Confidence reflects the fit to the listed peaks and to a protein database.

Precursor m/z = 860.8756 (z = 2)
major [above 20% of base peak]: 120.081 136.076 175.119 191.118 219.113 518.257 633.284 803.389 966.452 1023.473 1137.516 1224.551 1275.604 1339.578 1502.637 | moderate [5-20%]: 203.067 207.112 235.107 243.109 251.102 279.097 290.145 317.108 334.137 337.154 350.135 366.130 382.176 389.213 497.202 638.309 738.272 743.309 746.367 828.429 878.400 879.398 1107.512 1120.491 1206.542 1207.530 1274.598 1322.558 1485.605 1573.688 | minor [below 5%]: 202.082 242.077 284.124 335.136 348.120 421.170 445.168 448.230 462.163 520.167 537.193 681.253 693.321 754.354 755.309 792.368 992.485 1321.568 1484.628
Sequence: FAYDSNGYGIDEVDR
Match confidence: 99%
Mods: none
Mass error: -0.6 ppm
Explained intensity: 85%
Backbone bonds with an ion: 14 of 14
From protein: Outer membrane porin (Pden_2763, A1B5Q3)
Position in protein: 193-207
Taxon: Paracoccus denitrificans
Precursor neutral mass: 1719.737 Da
Stretches of unproven order: none
Ion assignments:
m/z 120.081: immonium F
m/z 136.076: immonium Y
m/z 175.119: y1
m/z 191.118: a2
m/z 202.082: int. SN
m/z 203.067: int. DS
m/z 207.112: int. AY-CO
m/z 219.113: b2
m/z 235.107: int. AY
m/z 251.102: int. YD-CO
m/z 279.097: int. YD
m/z 290.145: y2
m/z 317.108: int. DSN
m/z 335.136: int. NGY
m/z 348.120: int. YDS-H2O
m/z 350.135: int. AYD
m/z 366.130: int. YDS
m/z 382.176: b3
m/z 389.213: y3
m/z 497.202: b4
m/z 518.257: y4
m/z 633.284: y5
m/z 681.253: b6-NH3
m/z 738.272: b7-NH3
m/z 743.309: y13-NH3^2+
m/z 746.367: y6
m/z 803.389: y7
m/z 966.452: y8
m/z 1023.473: y9
m/z 1120.491: y10-NH3
m/z 1137.516: y10
m/z 1206.542: y11-H2O
m/z 1207.530: y11-NH3
m/z 1224.551: y11
m/z 1321.568: y12-H2O
m/z 1322.558: y12-NH3
m/z 1339.578: y12
m/z 1484.628: y13-H2O
m/z 1485.605: y13-NH3
m/z 1502.637: y13
m/z 1573.688: y14

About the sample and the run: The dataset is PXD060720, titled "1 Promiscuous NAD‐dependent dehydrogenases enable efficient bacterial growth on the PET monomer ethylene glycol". Material from Paracoccus denitrificans SD1 was analysed. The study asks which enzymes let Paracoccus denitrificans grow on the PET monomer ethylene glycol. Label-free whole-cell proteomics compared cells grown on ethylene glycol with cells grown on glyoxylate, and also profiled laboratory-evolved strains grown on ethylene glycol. Conditions of this sample: material: cells. The protease used was trypsin. Spectra from Orbitrap Exploris 480, fragmentation method HCD.